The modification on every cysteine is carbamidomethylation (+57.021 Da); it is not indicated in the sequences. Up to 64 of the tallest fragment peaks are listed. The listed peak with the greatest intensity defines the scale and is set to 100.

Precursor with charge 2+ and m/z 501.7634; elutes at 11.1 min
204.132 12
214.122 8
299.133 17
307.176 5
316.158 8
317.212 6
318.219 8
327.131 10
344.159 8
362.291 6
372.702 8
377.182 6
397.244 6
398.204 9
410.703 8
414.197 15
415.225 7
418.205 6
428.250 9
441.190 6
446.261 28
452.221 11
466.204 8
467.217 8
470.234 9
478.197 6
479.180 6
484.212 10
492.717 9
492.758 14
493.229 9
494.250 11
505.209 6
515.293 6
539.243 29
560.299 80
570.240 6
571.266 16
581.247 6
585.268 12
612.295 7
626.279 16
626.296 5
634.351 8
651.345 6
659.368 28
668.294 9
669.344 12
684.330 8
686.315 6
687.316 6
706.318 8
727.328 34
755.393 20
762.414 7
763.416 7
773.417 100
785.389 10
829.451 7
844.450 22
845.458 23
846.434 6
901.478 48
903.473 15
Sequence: TGANVNEVAK, 99%
Formula: C41H71N13O16
Precursor error: -1.9 ppm
Intensity explained: 49%
Backbone bonds with an ion: 8 of 9
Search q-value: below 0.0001
Species: Flavobacterium johnsoniae
Residues the ladder does not order: A9-K10
Fragment ions: y4 446.261, y5 560.299, y6 659.368, y7 773.417, y8 844.450, y9 901.478, b4 344.159, b7 686.315, b8 785.389, y4-H2O 428.250, y7-H2O 755.393, b4-NH3 327.131, b7-H2O 668.294, parent-H2O^2 492.758, NEVA internal 414.197, y8 isotope 845.458

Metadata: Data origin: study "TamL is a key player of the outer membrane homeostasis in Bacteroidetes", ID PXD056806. The origin of the sample is Flavobacterium johnsoniae. Conditions of this sample: medium: CYE medium. Digestion: trypsin. Mass spectrometer: timsTOF Pro.